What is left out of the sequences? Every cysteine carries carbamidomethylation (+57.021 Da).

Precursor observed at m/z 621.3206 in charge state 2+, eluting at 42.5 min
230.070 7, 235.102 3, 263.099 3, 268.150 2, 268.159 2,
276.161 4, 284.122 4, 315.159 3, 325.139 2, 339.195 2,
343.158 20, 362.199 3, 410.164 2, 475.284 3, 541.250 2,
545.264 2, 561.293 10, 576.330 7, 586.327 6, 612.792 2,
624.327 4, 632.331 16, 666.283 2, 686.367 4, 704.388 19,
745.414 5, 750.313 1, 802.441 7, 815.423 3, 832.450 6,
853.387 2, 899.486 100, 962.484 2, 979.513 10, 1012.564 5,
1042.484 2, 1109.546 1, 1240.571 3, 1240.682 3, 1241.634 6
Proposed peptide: NDIPGIAGIDTR
How sure: 0.99
Chemical formula: C52H88N16O19
Calculated monoisotopic mass: 1240.6412 Da
Error: -11.7 ppm
Matched intensity: 61%
Cleavages seen: 7 of 11
Measured neutral mass: 1240.627 Da
Order not shown by the fragments: N1-D2, G8-D10, T11-R12
Explained peaks:
276.161	y2
315.159	a3
343.158	b3
561.293	y5
632.331	y6
745.414	y7
802.441	y8
899.486	y9
1012.564	y10
1241.634	precursor

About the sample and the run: The digesting enzyme was trypsin.